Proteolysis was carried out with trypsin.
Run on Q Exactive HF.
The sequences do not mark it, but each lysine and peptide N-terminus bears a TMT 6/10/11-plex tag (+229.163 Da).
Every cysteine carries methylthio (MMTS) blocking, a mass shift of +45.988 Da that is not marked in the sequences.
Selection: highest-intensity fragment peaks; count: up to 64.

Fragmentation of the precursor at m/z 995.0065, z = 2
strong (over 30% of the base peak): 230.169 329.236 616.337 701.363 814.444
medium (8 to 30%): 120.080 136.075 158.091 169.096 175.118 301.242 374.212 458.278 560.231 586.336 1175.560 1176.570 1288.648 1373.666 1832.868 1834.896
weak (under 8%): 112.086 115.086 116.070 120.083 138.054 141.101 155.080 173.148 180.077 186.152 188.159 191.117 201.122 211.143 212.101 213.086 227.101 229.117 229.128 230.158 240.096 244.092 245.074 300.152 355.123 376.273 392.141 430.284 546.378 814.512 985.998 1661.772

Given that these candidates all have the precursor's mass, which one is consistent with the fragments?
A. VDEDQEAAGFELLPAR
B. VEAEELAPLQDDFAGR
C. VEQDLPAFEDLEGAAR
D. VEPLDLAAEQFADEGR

Option C. Matched b and y ions per candidate: 2 for A, 3 for B, 11 for C and 3 for D.

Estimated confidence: confident, 99%
Assignments: {"imm(R-NH3)": 112.086, "imm(F)": 120.080, "int. PA-CO": 141.101, "y1-NH3": 158.091, "int. PA": 169.096, "y1": 175.118, "int. DL-CO": 201.122, "int. LP": 211.143, "int. DL": 229.117, "y2-NH3": 229.128, "cleaved tag": 230.169, "int. QD": 244.092, "int. ED": 245.074, "int. LEG": 300.152, "a1": 301.242, "b1": 329.236, "y4": 374.212, "int. FED": 392.141, "a2": 430.284, "b2": 458.278, "int. PAFED": 560.231, "b3": 586.336, "y6": 616.337, "b4": 701.363, "b5": 814.444, "precursor-H2O++": 985.998, "y11": 1175.560, "y11 isotope": 1176.570, "y12": 1288.648, "b10": 1373.666}